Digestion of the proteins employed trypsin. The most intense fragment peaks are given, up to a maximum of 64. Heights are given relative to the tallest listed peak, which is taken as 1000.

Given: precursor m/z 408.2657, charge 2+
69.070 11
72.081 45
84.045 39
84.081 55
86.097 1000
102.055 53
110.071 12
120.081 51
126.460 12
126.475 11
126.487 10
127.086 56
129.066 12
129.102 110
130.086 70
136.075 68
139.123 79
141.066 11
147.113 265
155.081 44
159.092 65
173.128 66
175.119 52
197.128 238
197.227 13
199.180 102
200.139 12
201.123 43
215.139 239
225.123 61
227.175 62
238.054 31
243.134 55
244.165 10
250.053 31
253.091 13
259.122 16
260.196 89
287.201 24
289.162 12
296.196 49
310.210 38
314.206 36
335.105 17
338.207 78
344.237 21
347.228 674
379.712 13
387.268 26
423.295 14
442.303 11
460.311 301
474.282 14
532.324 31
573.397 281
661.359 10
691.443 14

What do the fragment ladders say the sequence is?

A neutral mass of 814.517 Da follows from the precursor at m/z 408.2657 with charge 2+.

y series, reading in from the C-terminus, initial value water plus a proton (19.018):
y1 147.113: +128.095 = K
y2 260.196: +113.083 = L/I
y3 347.228: +87.032 = S
y4 460.311: +113.083 = L/I
y5 573.397: +113.086 = L/I
Last y -> MH+ (whole peptide): 242.13 = possibly E + L/I, or K + N (order not shown)

That gives <gap 242.13>LLSLK; these steps do not settle the rest. Any L could be I.

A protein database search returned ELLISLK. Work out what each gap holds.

242.13 = EL (calculated 242.127)
Total: 814.516 Da calculated, 814.517 Da from the precursor.

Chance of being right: 99%
Annotation:
84.045  immonium E-18
84.081  immonium K-17
86.097  immonium L/I
102.055  a1
129.102  y1-18
130.086  y1-17
147.113  y1
173.128  internal-IS-28
199.180  internal-LL-28
201.123  internal-IS
215.139  a2
225.123  b2-18
227.175  internal-LL
243.134  b2
260.196  y2
287.201  y5^2
296.196  internal-LIS-18
314.206  internal-LIS
338.207  b3-18
347.228  y3
442.303  y4-18
460.311  y4
573.397  y5